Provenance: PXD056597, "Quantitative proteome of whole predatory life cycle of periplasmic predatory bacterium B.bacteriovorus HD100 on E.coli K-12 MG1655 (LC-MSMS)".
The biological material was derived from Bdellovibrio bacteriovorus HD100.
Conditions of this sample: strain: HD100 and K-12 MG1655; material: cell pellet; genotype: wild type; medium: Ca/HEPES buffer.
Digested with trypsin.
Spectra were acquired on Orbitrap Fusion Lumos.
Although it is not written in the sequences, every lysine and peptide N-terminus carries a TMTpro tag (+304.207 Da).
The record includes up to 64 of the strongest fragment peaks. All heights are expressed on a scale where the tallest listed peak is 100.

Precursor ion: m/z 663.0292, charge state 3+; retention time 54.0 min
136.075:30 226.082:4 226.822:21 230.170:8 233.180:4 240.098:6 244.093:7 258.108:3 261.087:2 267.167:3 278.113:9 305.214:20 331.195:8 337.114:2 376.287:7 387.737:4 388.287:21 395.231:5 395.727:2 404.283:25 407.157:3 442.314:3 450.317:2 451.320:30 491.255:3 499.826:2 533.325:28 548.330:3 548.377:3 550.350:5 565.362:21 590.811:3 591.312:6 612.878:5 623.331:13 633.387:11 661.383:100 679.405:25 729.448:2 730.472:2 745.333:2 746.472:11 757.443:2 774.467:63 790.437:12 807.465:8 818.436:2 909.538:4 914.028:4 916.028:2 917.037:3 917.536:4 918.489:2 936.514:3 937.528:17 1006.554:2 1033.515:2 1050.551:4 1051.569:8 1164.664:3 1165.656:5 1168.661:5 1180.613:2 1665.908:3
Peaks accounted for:
y1+ +K 451.32
y2+ +N 565.36
y3+ +N 679.41
y4+ +Q 807.47
y5+ +E 936.51
y6+ +N 1050.55
b1+ +V 404.28
b2+ +E 533.33
b3+ +Q 661.38
b4+ +I 774.47
b5+ +Y 937.53
b6+ +N 1051.57
b7+ +E 1180.61
y2-NH3+ 548.33
y4-NH3+ 790.44
y5-H2O+ 918.49
y6-NH3+ 1033.52
b4-NH3+ 757.44
a1+ 376.29
a3+ 633.39
a4+ 746.47
a5+ 909.54
internal NE-H2O 226.08
internal EQ-H2O 240.10
internal NE 244.09
internal EQ 258.11
internal YN 278.11
internal YNE 407.16
Y immonium 136.08
tag ion 305.21
Leading candidate: VEQIYNEQNNK - confident
Mods: only the fixed ones
Formula: C74[13C]14H141N19[15N]4O28
Theoretical neutral mass: 1986.0667 Da
Explained intensity: 74%
Bonds covered: 10 of 10
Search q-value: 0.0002
Protein match: Flagellar hook-associated protein 1 (flgK, Q6MQD3)
Residues: 98-108
Protein's organism: Bdellovibrio bacteriovorus